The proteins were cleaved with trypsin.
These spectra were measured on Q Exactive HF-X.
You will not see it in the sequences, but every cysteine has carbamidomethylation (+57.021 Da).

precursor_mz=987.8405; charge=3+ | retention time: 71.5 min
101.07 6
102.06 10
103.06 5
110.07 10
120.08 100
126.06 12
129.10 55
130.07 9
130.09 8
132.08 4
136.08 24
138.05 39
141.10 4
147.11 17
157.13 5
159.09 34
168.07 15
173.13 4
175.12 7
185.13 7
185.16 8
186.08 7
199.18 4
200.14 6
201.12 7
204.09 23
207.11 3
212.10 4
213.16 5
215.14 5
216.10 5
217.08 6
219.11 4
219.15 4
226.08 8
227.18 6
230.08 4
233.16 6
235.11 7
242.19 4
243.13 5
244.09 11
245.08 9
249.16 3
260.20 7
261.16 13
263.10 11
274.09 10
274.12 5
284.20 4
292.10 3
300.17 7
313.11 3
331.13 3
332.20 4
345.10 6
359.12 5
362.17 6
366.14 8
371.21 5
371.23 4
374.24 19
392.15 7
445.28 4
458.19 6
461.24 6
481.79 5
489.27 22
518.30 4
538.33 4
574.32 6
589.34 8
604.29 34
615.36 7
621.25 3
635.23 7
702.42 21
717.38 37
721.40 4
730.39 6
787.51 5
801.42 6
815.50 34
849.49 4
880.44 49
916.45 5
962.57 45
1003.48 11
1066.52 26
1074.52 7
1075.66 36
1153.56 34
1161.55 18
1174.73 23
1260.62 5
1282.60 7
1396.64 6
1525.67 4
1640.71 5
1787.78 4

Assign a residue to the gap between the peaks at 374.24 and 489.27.
The two peaks differ by 115.03; this matches aspartate (D), residue mass 115.03.

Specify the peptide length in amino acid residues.
24 residues in total.

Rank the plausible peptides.
KLEFALLFLVFDENESWYLDDNIK
ID confidence: very strong, 99%
Close rivals: -

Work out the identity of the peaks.
- 147.11: y1
- 260.20: y2
- 374.24: y3
- 489.27: y4
- 604.29: y5
- 717.38: y6
- 880.44: y7
- 1066.52: y8
- 1153.56: y9
- 1282.60: y10
- 1396.64: y11
- 1525.67: y12
- 1640.71: y13
- 1787.78: y14
- 242.19: b2
- 371.23: b3
- 518.30: b4
- 589.34: b5
- 702.42: b6
- 815.50: b7
- 962.57: b8
- 481.79: b8²⁺
- 1075.66: b9
- 538.33: b9²⁺
- 1174.73: b10
- 129.10: y1-H2O
- 130.09: y1-NH3
- 787.51: a7
- 157.13: int(AL-CO)
- 185.13: int(AL)
- 185.16: int(LV-CO)
- 199.18: int(LL-CO)
- 213.16: int(LV)
- 215.14: int(LE-CO)
- 216.10: int(EN-CO)
- 217.08: int(ES)
- 219.11: int(FA)
- 226.08: int(EN-H2O)
- 227.18: int(LL)
- 230.08: int(DN)
- 233.16: int(LF-CO)
- 235.11: int(FD-CO)
- 243.13: int(LE)
- 244.09: int(EN)
- 245.08: int(DE)
- 261.16: int(LF)
- 263.10: int(FD)
- 274.12: int(SW)
- 313.11: int(NES-H2O)
- 331.13: int(NES)
- 332.20: int(FAL)
- 345.10: int(DDN)
- 359.12: int(DEN)
- 362.17: int(VFD)
- 392.15: int(FDE)
- 445.28: int(FALL)
- 458.19: int(LDDN)
- 461.24: int(LEFA)
- 102.06: imm. E
- 120.08: imm. F
- 136.08: imm. Y
- 159.09: imm. W

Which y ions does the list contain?
y1, y2, y3, y4, y5, y6, y7, y8, y9, y10, y11, y12, y13 and y14.